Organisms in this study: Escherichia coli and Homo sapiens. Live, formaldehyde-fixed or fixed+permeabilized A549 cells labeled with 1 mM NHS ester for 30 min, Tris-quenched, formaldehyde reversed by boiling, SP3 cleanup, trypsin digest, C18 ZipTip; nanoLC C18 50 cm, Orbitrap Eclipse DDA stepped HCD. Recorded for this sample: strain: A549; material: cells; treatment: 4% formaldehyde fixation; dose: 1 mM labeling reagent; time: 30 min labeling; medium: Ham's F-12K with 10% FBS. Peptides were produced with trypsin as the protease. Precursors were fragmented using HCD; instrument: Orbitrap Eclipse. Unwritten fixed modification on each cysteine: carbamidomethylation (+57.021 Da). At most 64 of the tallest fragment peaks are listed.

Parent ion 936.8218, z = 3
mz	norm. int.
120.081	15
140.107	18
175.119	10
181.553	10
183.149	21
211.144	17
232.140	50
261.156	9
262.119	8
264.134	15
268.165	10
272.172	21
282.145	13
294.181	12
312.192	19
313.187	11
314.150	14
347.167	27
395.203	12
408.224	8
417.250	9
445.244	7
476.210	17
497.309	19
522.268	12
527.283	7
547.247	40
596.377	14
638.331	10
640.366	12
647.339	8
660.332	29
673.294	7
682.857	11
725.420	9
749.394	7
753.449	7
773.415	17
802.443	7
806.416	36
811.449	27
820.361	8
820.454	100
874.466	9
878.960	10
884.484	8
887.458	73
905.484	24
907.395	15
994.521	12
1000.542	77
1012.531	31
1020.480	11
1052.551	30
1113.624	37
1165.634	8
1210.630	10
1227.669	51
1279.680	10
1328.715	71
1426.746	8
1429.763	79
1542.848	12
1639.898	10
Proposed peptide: K[Propionyl]QK[Propionyl]VEGTEPTTAFNLFVGNLNFNK, 0.55; [Propionyl]-KQK[Propionyl]VEGTEPTTAFNLFVGNLNFNK, 0.35
Protein: Nucleolin (NCL, P19338)
Fragment assignments for the first candidate: Imm-F at 120.08; y2 at 261.16; b2 at 313.19; y3 at 408.22; internal LFVG at 417.25; b3 at 497.31; y4 at 522.27; b4 at 596.38; b11-H2O++ at 647.34; b12-H2O++ at 682.86; b5 at 725.42; y6 at 749.39; y7 at 806.42; b15++ at 878.96; y8 at 905.48; b8-H2O at 994.52; b8 at 1012.53; y9 at 1052.55; y10 at 1165.63; b10 at 1210.63; y11 at 1279.68; y12 at 1426.75